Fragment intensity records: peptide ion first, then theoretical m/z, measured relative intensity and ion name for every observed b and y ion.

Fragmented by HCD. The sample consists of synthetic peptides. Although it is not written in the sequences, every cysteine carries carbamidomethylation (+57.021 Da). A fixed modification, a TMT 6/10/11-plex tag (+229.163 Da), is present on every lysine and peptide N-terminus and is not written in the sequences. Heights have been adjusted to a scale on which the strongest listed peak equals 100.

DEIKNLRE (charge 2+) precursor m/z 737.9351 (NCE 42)
304.162 27 y(2)
345.197 92 b(1)
417.246 26 y(3)
472.794 22 b(4)++
474.240 100 b(2)
501.319 59 y(6)++
529.816 60 b(5)++
531.289 21 y(4)
565.840 91 y(7)++
586.358 24 b(6)++
587.324 37 b(3)
664.409 47 b(7)++
888.546 15 y(5)
1001.630 62 y(6)
1058.625 12 b(5)
1130.673 72 y(7)
1171.709 23 b(6)

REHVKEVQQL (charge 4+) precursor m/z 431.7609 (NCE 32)
132.102 11 y(1)
258.161 1 b(2)++
260.160 2 y(2)
326.690 5 b(3)++
370.238 9 b(5)+++
413.252 99 b(6)+++
446.275 73 b(7)+++
488.961 100 b(8)+++
531.647 27 b(9)+++
619.375 4 b(6)++
668.909 4 b(7)++
732.938 4 b(8)++

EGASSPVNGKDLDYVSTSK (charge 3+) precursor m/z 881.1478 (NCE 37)
359.213 19 b(1)
376.276 16 y(1)
416.234 9 b(2)
463.308 12 y(2)
487.271 14 b(3)
564.355 9 y(3)
574.303 16 b(4)
651.387 30 y(4)
661.335 28 b(5)
750.456 12 y(5)
750.907 7 b(11)++
807.461 5 y(10)++
835.972 100 y(11)++
857.457 16 b(7)
864.962 9 b(13)++
892.993 2 y(12)++
913.519 35 y(6)
971.500 5 b(8)
1028.546 7 y(7)
1141.630 9 y(8)
1256.657 5 y(9)

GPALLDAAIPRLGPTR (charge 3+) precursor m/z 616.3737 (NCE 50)
175.119 54 y(1)
276.167 2 y(2)
287.192 35 b(1)
350.217 19 y(6)++
373.219 5 y(3)
384.244 10 b(2)
398.743 8 y(7)++
430.241 17 y(4)
455.282 100 b(3)
526.321 16 y(10)++
543.325 20 y(5)
568.366 97 b(4)
640.378 16 y(12)++
681.450 13 b(5)
709.440 2 b(12)++
796.479 75 y(7)
867.514 16 b(7)
938.551 8 b(8)
1051.637 3 y(10)

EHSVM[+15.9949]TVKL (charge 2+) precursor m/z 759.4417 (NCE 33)
359.213 100 b(1)
489.360 71 y(2)
496.272 76 b(2)
580.339 35 y(8)++
583.304 50 b(3)
588.428 32 y(3)
682.372 58 b(4)
689.476 35 y(4)
693.894 82 b(8)++
829.408 11 b(5)
836.511 30 y(5)
930.455 11 b(6)
935.580 11 y(6)
1022.612 28 y(7)
1029.524 22 b(7)
1159.671 33 y(8)

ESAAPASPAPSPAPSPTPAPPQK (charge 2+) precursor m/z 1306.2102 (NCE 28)
376.276 14 y(1)
517.282 10 b(3)
588.319 47 b(4)
601.387 7 y(3)
698.440 100 y(4)
756.409 15 b(6)
843.441 50 b(7)
866.530 45 y(6)
884.993 14 y(16)++
1011.531 39 b(9)
1012.554 35 y(19)++
1064.630 22 y(8)
1195.616 17 b(11)
1248.715 26 y(10)
1363.706 24 b(13)
1416.805 18 y(12)
1547.790 10 b(15)
1600.890 19 y(14)
1745.891 8 b(17)
1768.979 8 y(16)
1913.981 8 b(19)

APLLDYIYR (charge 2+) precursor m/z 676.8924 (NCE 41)
175.119 69 y(1)
301.207 77 b(1)
338.182 16 y(2)
398.260 8 b(2)
451.266 8 y(3)
511.344 32 b(3)
614.330 100 y(4)
624.428 12 b(4)
729.357 10 y(5)
739.455 89 b(5)
842.441 8 y(6)
902.518 19 b(6)
955.525 6 y(7)
1015.603 3 b(7)
1052.578 33 y(8)